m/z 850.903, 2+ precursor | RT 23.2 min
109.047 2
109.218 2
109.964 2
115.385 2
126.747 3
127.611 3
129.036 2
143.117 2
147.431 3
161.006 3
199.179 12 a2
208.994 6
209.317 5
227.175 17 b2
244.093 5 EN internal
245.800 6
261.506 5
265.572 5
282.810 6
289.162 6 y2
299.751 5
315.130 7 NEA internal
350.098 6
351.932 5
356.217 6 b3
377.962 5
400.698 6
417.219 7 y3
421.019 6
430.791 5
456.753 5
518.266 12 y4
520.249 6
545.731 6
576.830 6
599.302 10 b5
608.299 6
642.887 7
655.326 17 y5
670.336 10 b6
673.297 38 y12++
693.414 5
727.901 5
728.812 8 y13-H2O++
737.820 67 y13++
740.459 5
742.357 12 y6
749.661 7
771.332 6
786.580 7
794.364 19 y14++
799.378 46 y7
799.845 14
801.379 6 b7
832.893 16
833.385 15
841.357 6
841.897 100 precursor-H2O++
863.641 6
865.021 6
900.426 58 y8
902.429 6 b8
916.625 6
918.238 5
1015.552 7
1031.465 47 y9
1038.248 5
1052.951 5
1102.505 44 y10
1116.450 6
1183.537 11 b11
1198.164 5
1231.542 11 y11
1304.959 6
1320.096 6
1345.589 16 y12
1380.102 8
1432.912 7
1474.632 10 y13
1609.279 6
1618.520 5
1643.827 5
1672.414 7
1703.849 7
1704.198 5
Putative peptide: LLENEAMTGSHTQNR
P(correct): 0.99
Mods: none; Formula: C68H113N23O26S; Bond coverage: 13 of 14

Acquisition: Recorded for this sample: run type: standard. Fragmentation was done with HCD. The sample consists of synthetic peptides.